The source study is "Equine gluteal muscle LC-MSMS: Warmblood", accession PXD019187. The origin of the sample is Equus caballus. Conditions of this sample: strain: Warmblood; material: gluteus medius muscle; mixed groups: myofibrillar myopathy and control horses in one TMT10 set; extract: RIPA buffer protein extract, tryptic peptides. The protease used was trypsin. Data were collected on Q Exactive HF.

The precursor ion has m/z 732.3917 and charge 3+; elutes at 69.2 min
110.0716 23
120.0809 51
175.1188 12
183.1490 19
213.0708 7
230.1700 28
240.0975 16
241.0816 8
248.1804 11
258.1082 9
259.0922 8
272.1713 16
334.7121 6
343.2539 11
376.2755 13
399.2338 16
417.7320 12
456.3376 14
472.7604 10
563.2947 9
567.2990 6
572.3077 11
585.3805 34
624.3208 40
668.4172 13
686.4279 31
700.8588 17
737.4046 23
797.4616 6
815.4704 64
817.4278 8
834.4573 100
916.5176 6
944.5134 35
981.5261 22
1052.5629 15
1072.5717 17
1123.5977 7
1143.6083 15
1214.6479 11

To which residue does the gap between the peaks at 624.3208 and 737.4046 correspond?
The distance between the peaks is 113.0838, which fits the residue mass of leucine or isoleucine (L/I), 113.0841.

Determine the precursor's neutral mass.
Taking the proton mass 1.00728 off the m/z and then multiplying by 3 gives 2194.153 Da.

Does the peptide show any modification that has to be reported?
Yes, the peptide bears a TMT 6/10/11-plex tag on the N-terminus.

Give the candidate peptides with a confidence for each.
[TMT6plex]-LLETEEQAAFPLGGTHPR
Conf.: 0.99

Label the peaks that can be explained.
imm(H) 110.07, imm(F) 120.08, y(1) 175.12, whole tag 230.17, int. EQ-18 240.10, int. EE-18 241.08, int. EQ 258.11, int. EE 259.09, y(2) 272.17, b(1) 343.25, y(8)^2+ 417.73, b(2) 456.34, int. PLGGTH 563.29, y(5) 567.30, b(3) 585.38, y(6) 624.32, b(4)-18 668.42, b(4) 686.43, y(7) 737.40, b(5)-18 797.46, b(5) 815.47, y(8)-17 817.43, y(8) 834.46, a(6) 916.52, b(6) 944.51, y(9) 981.53, y(10) 1052.56, b(7) 1072.57, y(11) 1123.60, b(8) 1143.61, b(9) 1214.65

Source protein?
Amine oxidase (G6PC1, F7DLT3), residues 596 to 613; it is shared, with other genes numbering 2.